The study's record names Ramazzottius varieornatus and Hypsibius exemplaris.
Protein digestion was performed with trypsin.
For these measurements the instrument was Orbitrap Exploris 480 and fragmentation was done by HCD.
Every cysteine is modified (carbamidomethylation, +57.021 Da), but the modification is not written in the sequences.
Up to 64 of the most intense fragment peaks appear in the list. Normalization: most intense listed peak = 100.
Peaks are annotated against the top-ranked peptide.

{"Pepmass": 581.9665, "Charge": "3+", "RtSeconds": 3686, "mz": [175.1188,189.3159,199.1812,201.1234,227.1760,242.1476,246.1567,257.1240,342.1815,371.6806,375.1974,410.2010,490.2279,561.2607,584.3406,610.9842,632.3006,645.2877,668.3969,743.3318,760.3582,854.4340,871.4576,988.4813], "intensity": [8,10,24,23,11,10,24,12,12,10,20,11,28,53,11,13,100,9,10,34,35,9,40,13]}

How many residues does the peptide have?
A total of 16 residues.

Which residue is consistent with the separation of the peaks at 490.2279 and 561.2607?
Observed 71.0328, residue mass 71.0371, matched to alanine (A).

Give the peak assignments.
y1 +R = 175.1188; y2 +A = 246.1567; y3 +E = 375.1974; y4 +D = 490.2279; y5 +A = 561.2607; y6 +A = 632.3006; y7 +Q = 760.3582; y9 +DL = 988.4813; b2 +LI = 227.1760; b5 +QQT = 584.3406; b8 +TAD = 871.4576; y7-NH3 = 743.3318; y7-H2O²⁺ = 371.6806; b8-NH3 = 854.4340; a2 = 199.1812; QQ internal = 257.1240

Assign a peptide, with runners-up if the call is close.
1. LIQQTTADLQAADEAR - 99%

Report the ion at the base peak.
m/z 632.3006 is y6: the last 6 residues (AADEAR), charge 1+.

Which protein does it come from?
EF-hand domain-containing protein (RvY_09073-1, A0A1D1V878, Ramazzottius varieornatus), residues 148 to 163.